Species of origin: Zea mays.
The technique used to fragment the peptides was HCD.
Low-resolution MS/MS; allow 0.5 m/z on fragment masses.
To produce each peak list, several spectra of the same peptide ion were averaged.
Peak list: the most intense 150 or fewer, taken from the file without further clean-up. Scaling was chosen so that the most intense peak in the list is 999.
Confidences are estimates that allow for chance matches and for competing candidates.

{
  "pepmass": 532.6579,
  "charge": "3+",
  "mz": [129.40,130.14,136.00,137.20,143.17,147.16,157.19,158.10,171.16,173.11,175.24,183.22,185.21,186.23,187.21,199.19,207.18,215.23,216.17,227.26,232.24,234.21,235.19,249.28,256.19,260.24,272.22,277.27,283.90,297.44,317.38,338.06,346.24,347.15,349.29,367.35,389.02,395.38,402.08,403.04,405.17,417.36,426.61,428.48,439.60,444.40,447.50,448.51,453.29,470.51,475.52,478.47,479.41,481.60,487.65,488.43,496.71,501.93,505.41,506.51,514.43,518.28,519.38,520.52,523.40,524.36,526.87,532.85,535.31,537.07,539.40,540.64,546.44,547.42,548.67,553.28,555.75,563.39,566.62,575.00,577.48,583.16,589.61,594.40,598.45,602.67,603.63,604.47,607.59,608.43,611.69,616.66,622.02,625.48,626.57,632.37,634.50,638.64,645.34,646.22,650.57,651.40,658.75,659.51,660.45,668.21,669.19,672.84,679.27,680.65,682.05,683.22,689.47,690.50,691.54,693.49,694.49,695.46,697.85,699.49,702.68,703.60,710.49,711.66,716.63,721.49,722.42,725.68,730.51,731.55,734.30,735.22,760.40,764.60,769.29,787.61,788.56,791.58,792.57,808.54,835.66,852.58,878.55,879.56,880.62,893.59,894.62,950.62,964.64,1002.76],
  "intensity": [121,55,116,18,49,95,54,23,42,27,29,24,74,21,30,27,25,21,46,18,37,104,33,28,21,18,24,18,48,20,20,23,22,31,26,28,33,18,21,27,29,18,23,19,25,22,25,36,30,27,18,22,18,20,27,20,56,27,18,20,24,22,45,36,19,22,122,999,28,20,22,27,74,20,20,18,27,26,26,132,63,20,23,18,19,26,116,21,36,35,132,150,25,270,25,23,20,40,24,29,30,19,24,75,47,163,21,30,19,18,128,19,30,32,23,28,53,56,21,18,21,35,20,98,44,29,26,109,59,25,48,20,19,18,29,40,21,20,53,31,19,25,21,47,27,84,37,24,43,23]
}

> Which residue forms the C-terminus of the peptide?
Residue: lysine (K).

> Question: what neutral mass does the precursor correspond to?
In daltons, 1594.952, from (m/z − 1.00728) × 3.

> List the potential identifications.
RRAPLPITSVGTLSK - 0.99

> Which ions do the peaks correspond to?
147.16 [y1]; 234.21 [y2]; 347.15 [y3]; 505.41 [y5]; 792.57 [y8]; 501.93 [y10++]; 594.40 [b5]; 403.04 [b7++]; 546.44 [b10++]; 575.00 [b11++]; 625.48 [b12++]; 682.05 [b13++]; 725.68 [b14++]; 526.87 [parent-H2O+++]

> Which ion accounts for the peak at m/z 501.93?
The ion y10++ accounts for m/z 501.93: the last 10 residues (PITSVGTLSK), charge 2+.

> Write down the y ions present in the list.
y1, y2, y3, y5, y8 and y10.

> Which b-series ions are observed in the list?
b5, b7, b10, b11, b12, b13 and b14.